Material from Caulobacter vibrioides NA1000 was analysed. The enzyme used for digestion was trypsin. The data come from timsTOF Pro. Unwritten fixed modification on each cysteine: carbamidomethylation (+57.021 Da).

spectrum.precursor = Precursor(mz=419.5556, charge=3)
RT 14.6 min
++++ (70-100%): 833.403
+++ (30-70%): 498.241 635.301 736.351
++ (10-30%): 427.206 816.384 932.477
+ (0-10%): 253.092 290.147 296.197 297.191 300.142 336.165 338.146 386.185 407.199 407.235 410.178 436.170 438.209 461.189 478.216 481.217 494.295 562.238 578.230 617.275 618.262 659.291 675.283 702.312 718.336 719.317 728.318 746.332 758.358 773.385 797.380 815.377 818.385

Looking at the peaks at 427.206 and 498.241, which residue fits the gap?
They sit 71.035 apart, and that matches alanine (A) (residue mass 71.037).

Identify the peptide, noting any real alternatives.
GAPVVPTHAHDR
Estimated probability: 99%

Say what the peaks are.
253.092 internal HD
290.147 y2
296.197 internal PVV
336.165 internal PTH
410.178 y3-NH3
427.206 y3
461.189 internal HAHD
481.217 y4-NH3
494.295 internal PVVPT
498.241 y4
635.301 y5
659.291 internal PTHAHD
718.336 y6-H2O
719.317 y6-NH3
736.351 y6
816.384 y7-NH3
833.403 y7
932.477 y8

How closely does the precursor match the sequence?
By calculation the m/z is 419.5547, which means an error of +2.2 ppm.